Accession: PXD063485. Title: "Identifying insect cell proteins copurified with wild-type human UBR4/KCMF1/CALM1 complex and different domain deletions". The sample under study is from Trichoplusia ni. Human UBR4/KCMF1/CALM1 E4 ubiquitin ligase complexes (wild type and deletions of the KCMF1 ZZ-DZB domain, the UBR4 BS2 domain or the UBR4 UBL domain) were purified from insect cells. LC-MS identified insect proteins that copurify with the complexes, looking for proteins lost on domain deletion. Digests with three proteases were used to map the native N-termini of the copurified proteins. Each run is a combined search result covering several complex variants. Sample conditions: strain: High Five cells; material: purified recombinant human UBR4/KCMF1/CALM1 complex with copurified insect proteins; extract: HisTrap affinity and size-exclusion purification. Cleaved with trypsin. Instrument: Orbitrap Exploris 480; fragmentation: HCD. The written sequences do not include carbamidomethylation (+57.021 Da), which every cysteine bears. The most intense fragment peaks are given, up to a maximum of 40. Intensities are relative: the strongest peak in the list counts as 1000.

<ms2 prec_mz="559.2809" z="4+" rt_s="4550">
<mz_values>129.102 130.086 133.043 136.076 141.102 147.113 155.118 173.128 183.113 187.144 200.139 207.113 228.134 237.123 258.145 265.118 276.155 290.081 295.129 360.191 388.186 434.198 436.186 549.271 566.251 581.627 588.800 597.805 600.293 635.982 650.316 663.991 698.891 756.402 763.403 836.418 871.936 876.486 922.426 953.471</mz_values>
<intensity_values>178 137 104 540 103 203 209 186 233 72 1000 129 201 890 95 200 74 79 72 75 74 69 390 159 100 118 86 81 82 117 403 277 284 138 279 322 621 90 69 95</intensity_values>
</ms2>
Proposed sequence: NLTYACDVRHQLLTICEK
Reliability: 0.99
Chemical formula: C95H156N28O30S2; Precursor error: -1.7 ppm; Intensity explained: 78%; Source protein: RNA helicase (LOC113501367, A0A7E5WDN9); Species: Trichoplusia ni; Order not shown by the fragments: N1-L2, V8-Q11
Fragment assignments: {"y1-H2O+": 129.102, "y1-NH3+": 130.086, "imm. C(cam)": 133.043, "imm. Y": 136.076, "y1+": 147.113, "a2+": 200.139, "b2+": 228.134, "int TY-CO": 237.123, "y2-H2O+": 258.145, "int TY": 265.118, "y2+": 276.155, "int CE": 290.081, "y3+": 436.186, "y4+": 549.271, "y14+++": 581.627, "y15+++": 635.982, "y5+": 650.316, "y11++": 698.891, "y12++": 756.402, "y6+": 763.403, "y13++": 836.418, "y14++": 871.936, "y7+": 876.486, "y15++": 953.471}